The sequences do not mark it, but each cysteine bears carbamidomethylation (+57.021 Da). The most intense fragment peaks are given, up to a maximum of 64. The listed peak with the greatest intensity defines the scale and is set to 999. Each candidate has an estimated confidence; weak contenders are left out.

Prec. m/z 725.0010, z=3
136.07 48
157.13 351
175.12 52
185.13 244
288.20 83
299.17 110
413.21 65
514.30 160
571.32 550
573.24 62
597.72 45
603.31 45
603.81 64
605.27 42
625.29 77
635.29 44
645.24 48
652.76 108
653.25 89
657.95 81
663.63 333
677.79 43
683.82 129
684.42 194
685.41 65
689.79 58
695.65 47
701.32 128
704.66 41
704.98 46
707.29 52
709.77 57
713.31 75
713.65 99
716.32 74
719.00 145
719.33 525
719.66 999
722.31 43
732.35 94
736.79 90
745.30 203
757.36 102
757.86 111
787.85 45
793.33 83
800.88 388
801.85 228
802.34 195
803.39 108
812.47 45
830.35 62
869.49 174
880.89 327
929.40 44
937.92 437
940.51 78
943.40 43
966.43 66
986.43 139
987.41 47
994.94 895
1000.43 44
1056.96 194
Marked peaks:
  175.12 y1 +R
  288.20 y2 +I
  514.30 y4 +PE
  571.32 y5 +G
  812.47 y7 +QL
  869.49 y8 +G
  940.51 y9 +A
  603.81 y11++ +HE
  683.82 y12++ +C
  757.36 y13++ +F
  800.88 y14++ +S
  880.89 y15++ +C
  937.92 y16++ +N
  994.94 y17++ +N
  663.63 y17+++
  701.32 y18+++ +L
  185.13 b2 +AL
  299.17 b3 +N
  413.21 b4 +N
  573.24 b5 +C
  652.76 b11++
  745.30 b13++ +GQ
  801.85 b14++ +L
  830.35 b15++ +G
  943.40 b17++ +PE
  929.40 y16-NH3++
  986.43 y17-NH3++
  736.79 b13-NH3++
  793.33 b14-NH3++
  157.13 a2
  719.00 parent-H2O+++
  719.33 parent-NH3+++
  719.66 parent-NH3+++ iso1
  757.86 y13++ iso1
Likeliest peptide: ALNNCSFCHEAGQLGPEIR
Estimated probability: 99%
Modified residues: only the fixed ones | Formula: C90H141N29O30S2 | Calculated monoisotopic mass: 2171.9841 Da | Matched intensity: 77%

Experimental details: MS2 fragmentation method: HCD. The sample consists of synthetic peptides.